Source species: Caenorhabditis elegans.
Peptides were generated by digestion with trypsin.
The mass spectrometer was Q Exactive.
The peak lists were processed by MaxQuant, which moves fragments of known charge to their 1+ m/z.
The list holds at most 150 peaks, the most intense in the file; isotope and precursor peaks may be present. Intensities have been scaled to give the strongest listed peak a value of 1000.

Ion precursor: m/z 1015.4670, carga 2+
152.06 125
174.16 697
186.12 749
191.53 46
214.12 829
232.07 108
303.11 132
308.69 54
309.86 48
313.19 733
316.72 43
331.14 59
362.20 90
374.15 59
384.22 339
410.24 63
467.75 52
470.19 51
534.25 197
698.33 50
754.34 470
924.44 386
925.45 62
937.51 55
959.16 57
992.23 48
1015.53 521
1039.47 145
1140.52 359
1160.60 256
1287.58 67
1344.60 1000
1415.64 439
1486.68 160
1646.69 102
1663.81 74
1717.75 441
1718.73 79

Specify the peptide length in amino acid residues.
A total of 20 residues.

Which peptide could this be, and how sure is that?
NVVAC(+57.02)AAGFTDGLGYGDNTK
P(correct): 99%
Next best: none in contention

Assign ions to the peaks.
a2+ at 186.12, b2+ at 214.12, internal AC(+57.02) at 232.07, internal AC(+57.02)A at 303.11, b3+ at 313.19, internal VAC(+57.02) at 331.14, y3+ at 362.20, internal AC(+57.02)AA at 374.15, b4+ at 384.22, y5+ at 534.25, y7+ at 754.34, y9+ at 924.44, y10+ at 1039.47, y11+ at 1140.52, y12+ at 1287.58, y13+ at 1344.60, y14+ at 1415.64, y15+ at 1486.68, y16+ at 1646.69, y17+ at 1717.75

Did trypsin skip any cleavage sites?
None were missed.